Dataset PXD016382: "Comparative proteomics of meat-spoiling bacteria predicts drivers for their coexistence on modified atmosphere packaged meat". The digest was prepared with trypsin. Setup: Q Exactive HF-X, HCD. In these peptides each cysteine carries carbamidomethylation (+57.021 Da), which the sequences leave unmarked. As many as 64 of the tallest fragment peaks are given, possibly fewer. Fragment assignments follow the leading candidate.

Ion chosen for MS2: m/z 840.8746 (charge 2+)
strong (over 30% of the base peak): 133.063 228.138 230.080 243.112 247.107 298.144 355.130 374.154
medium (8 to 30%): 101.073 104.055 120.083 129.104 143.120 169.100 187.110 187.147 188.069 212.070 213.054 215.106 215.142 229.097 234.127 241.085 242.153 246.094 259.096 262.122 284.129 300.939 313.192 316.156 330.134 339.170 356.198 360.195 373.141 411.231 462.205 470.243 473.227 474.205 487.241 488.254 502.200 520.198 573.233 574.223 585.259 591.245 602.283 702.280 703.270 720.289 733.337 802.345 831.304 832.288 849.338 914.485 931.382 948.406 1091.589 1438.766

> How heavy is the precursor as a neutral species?
It is 1679.735 Da, since (m/z − 1.00728) × 2 gives that value.

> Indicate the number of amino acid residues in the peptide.
Length: 14 residues.

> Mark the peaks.
133.06  y1
247.11  y2
360.20  y3
488.25  y4
733.34  y6
259.10  b2
373.14  b3
591.25  b5
720.29  b6
849.34  b7
948.41  b8
229.10  y2-H2O
230.08  y2-NH3
470.24  y4-H2O
585.26  y5-NH3
241.09  b2-H2O
355.13  b3-H2O
502.20  b4-H2O
573.23  b5-H2O
574.22  b5-NH3
702.28  b6-H2O
703.27  b6-NH3
931.38  b8-NH3
228.14  internal-IN
234.13  internal-NF-CO
242.15  internal-QI
243.11  internal-NQ
246.09  internal-MN
262.12  internal-NF
330.13  internal-AEE
356.20  internal-NQI
374.15  internal-MNQ
462.21  internal-ENFA
474.21  internal-EVMN
487.24  internal-MNQI
101.07  Imm-Q
104.06  Imm-M
120.08  Imm-F

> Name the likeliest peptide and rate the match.
* EENFAEEVMNQINN (almost certain)